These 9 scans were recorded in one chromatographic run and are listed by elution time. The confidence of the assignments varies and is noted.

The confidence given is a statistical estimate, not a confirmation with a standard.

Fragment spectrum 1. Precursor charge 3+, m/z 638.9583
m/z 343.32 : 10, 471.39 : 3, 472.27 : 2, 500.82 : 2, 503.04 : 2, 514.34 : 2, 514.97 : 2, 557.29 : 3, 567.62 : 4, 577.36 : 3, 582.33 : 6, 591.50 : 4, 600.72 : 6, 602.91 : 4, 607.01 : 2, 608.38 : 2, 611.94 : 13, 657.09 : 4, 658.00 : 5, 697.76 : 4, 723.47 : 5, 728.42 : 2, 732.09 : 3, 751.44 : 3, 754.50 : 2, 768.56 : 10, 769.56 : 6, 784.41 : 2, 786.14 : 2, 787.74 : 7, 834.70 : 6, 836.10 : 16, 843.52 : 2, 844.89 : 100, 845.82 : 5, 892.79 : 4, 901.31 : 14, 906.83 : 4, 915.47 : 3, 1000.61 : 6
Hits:
#1 ILNEMRDQYEQ[Deamidated]M[Oxidation]AEK [medium, 65%]
Annotation: 915.47 y7, 658.00 y10(2+), 723.47 y11(2+), 844.89 y13(2+), 901.31 y14(2+), 1000.61 b8, 500.82 b8(2+), 582.33 b9(2+), 836.10 y13-H2O(2+)

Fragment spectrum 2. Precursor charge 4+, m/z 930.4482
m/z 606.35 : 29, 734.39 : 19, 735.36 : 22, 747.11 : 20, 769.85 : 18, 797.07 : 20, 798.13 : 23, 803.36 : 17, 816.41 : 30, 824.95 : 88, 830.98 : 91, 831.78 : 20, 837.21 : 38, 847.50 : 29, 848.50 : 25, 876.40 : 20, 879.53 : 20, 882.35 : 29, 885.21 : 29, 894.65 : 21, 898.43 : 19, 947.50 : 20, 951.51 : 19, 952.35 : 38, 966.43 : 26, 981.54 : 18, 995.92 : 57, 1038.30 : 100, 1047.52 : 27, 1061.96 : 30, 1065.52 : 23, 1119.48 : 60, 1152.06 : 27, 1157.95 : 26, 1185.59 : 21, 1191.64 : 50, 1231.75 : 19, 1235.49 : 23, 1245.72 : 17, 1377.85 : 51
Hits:
#1 TPGIWLLHC[Carbamidomethyl]HVTDHIHAGMETTYTVLQNEDTK picked at isotope +1 [low, 40%]
#2 TPGIWLLHC[Carbamidomethyl]HVTDHIHAGMETTYTVLQN[Deamidated]EDTK [very low, 20%]
#3 TPGIWLLHC[Carbamidomethyl]HVTDHIHAGMETTYTVLQ[Deamidated]NEDTK [very low, 15%]
Annotation (top candidate): 606.35 y5, 734.39 y6, 847.50 y7, 1047.52 y9, 1152.06 y20(2+), 803.36 b21(3+), 995.92 b26(3+), 1038.30 b27(3+), 1119.48 b29(3+), 1157.95 b30(3+), 1191.64 b31(3+), 1245.72 b22-H2O(2+), 1377.85 b24-H2O(2+), 837.21 y14(2+) or b22(3+)

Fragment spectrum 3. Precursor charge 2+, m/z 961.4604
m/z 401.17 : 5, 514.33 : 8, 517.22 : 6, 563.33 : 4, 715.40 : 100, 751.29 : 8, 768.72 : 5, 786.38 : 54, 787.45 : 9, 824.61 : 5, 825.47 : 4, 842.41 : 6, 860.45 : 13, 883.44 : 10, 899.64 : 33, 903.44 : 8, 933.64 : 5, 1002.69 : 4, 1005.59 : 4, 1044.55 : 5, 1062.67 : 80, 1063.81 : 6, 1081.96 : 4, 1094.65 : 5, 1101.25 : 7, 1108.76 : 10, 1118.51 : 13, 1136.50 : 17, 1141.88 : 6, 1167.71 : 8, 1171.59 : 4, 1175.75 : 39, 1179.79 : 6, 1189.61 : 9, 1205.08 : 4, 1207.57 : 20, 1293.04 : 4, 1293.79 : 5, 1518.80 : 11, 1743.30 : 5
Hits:
#1 GC[Carbamidomethyl]GEQ[Ammonia-loss]TMIYLAPTLAASR [very low, 35%]
Annotation: 517.22 y5, 715.40 y7, 786.38 y8, 899.64 y9, 1062.67 y10, 1175.75 y11, 824.61 y15(2+), 860.45 b8, 1136.50 b10, 1207.57 b11, 1044.55 y10-H2O, 751.29 y14-H2O(2+), 842.41 b8-H2O, 1005.59 b9-H2O, 1118.51 b10-H2O, 1189.61 b11-H2O, 1518.80 b14 or y14, 787.45 y8 iso1, 1063.81 y10 iso1

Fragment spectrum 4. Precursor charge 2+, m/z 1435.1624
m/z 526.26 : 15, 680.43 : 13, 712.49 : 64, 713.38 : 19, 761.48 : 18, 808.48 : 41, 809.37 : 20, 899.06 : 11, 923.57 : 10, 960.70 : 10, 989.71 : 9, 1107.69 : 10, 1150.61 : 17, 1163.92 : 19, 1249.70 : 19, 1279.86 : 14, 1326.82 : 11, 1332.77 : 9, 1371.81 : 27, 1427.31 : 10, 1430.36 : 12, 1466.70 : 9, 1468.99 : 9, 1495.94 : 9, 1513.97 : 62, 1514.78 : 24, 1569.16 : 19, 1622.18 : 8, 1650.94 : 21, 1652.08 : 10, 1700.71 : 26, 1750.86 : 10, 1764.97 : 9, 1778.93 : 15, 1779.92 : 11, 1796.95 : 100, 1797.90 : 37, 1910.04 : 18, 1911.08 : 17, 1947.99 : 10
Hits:
#1 [Formyl]-SGAQATWTELPWPHEKVDGALC[Carbamidomethyl]MEK [very low, 35%]
#2 S[Formyl]GAQATWTELPWPHEKVDGALC[Carbamidomethyl]MEK [very low, 5%]
These differ only in where the modification sits.
Annotation (top candidate): 680.43 y5, 808.48 y7, 923.57 y8, 1150.61 y10, 1279.86 y11, 1513.97 y13, 1796.95 y15, 899.06 y15(2+), 1910.04 y16, 1163.92 y19(2+), 1249.70 y21(2+), 1778.93 y15-H2O, 526.26 b6-H2O, 712.49 b7-H2O, 809.37 y7 iso1, 1514.78 y13 iso1, 1797.90 y15 iso1, 1911.08 y16 iso1

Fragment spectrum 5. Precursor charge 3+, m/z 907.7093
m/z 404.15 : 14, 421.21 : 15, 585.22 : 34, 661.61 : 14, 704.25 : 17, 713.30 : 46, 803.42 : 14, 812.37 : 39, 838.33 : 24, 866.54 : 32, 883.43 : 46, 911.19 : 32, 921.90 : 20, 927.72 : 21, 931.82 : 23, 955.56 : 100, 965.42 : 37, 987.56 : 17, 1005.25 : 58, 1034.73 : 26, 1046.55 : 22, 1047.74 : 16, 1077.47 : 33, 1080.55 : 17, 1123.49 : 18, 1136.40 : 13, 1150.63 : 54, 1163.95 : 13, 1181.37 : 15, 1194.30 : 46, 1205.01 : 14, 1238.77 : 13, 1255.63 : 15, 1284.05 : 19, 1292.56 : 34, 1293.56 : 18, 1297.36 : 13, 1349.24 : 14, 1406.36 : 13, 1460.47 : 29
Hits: unidentified

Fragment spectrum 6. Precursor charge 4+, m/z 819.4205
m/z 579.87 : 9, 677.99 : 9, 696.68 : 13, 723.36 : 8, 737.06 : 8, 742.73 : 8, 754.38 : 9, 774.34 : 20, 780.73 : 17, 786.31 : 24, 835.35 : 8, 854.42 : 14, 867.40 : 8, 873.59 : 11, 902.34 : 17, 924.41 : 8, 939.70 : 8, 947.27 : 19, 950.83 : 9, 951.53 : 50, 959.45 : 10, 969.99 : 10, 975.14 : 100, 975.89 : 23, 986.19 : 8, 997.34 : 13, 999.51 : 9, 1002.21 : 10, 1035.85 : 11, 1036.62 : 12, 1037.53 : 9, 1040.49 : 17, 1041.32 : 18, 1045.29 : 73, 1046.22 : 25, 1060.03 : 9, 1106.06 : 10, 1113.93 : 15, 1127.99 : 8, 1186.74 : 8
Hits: no confident match

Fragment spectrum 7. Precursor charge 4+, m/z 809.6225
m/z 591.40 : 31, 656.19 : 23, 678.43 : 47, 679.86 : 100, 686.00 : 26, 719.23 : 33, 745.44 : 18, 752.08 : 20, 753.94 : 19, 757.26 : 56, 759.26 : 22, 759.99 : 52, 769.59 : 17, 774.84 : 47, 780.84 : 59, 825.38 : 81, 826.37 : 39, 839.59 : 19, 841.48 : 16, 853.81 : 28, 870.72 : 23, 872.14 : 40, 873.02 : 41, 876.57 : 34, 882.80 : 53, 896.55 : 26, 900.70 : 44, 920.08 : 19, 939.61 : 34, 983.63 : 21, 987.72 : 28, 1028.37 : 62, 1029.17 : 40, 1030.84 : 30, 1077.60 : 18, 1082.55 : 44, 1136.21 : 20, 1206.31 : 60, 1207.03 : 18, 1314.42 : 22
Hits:
#1 DGWHSWPIAHQW[Oxidation]PQGPSAVDAAFSWEEK [very low, 30%]
#2 DGW[Oxidation]HSWPIAHQWPQGPSAVDAAFSWEEK [very low, 10%]
#3 DGWHSW[Oxidation]PIAHQWPQGPSAVDAAFSWEEK [very low, 10%]
#4 DGWHSWP[Oxidation]IAHQWPQGPSAVDAAFSWEEK [very low, 10%]
These differ only in where the modification sits.
Annotation (top candidate): 591.40 y4, 678.43 y5, 825.38 y6, 896.55 y7, 1082.55 y9, 872.14 b14(2+), 900.70 b15(2+), 1028.37 b18(2+), 686.00 b18(3+), 1077.60 b19(2+), 757.26 b20(3+), 780.84 b21(3+), 1206.31 b22(2+), 853.81 b23(3+), 882.80 b24(3+), 987.72 b26(3+), 1030.84 b27(3+), 983.63 b17-H2O(2+), 1314.42 b24-H2O(2+), 826.37 y6 iso1

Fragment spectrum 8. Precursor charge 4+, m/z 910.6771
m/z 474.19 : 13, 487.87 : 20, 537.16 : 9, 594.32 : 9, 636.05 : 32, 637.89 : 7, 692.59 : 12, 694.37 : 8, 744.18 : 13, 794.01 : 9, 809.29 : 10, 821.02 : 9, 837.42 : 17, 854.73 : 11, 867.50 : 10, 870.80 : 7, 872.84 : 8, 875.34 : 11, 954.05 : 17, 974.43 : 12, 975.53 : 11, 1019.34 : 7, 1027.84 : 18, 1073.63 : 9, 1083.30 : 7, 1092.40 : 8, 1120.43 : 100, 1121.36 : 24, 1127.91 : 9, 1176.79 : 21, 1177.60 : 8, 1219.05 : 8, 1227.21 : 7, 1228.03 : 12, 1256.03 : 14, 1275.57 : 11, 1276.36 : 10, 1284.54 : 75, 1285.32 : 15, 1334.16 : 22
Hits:
#1 [Formyl]-DTDRFSSHVGGTLGQFYQEVLWGSPAASDDGRR [very low, 35%]
Annotation: 637.89 y12(2+), 694.37 y13(2+), 744.18 y14(2+), 872.84 y16(2+), 954.05 y17(2+), 1027.84 y18(2+), 1120.43 y20(2+), 1176.79 y21(2+), 1227.21 y22(2+), 1256.03 y23(2+), 1284.54 y24(2+), 837.42 b7, 974.43 b8, 487.87 b8(2+), 1073.63 b9, 537.16 b9(2+), 594.32 b11(2+), 794.01 b15(2+), 867.50 b16(2+), 870.80 b23(3+), 809.29 a7, 636.05 b12-H2O(2+) or y17(3+)

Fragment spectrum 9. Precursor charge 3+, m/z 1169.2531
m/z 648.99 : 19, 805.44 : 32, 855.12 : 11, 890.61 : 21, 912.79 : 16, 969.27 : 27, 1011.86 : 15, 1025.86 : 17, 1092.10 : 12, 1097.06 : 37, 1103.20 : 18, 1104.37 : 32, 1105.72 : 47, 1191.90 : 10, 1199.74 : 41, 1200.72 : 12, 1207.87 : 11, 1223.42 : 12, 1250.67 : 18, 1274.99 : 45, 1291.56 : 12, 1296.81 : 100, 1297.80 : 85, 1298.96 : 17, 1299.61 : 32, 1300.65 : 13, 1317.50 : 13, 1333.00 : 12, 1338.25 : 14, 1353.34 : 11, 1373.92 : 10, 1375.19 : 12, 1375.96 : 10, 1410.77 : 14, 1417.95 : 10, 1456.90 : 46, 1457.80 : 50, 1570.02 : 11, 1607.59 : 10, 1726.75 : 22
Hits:
#1 C[Carbamidomethyl]T[Dehydrated]EEGKWSPELPVC[Carbamidomethyl]APIIC[Carbamidomethyl]PPPSIPTFATLR [very low, 15%]
#2 C[Carbamidomethyl]TE[Dehydrated]EGKWSPELPVC[Carbamidomethyl]APIIC[Carbamidomethyl]PPPSIPTFATLR [very low, 5%]
#3 C[Carbamidomethyl]TEE[Dehydrated]GKWSPELPVC[Carbamidomethyl]APIIC[Carbamidomethyl]PPPSIPTFATLR [very low, 5%]
#4 C[Carbamidomethyl]TEEGKWS[Dehydrated]PELPVC[Carbamidomethyl]APIIC[Carbamidomethyl]PPPSIPTFATLR [very low, 5%]
These differ only in where the modification sits.
Annotation (top candidate): 805.44 y7, 1199.74 y11, 1296.81 y12, 648.99 y12(2+), 1456.90 y13, 1570.02 y14, 890.61 y16(2+), 1104.37 y20(2+), 1317.50 y24(2+), 1299.61 b11, 1726.75 b15, 912.79 b16(2+), 969.27 b17(2+), 1025.86 b18(2+), 1105.72 b19(2+), 855.12 b15-H2O(2+), 1200.72 y11 iso1, 1297.80 y12 iso1, 1300.65 b11 iso1, 1457.80 y13 iso1

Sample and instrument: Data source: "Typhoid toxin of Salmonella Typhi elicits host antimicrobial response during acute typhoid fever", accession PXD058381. The sample originates from Homo sapiens. Plasma immunodepleted of 14 abundant proteins (MARS-14), acetone precipitated, S-Trap trypsin digestion; nanoLC (125 min gradient, C18) on Orbitrap Elite, label-free quantification with MaxQuant. Proteolysis: trypsin. Instrument: LTQ Orbitrap Elite (fragmentation by CID). Low-resolution MS/MS; allow 0.5 m/z on fragment masses.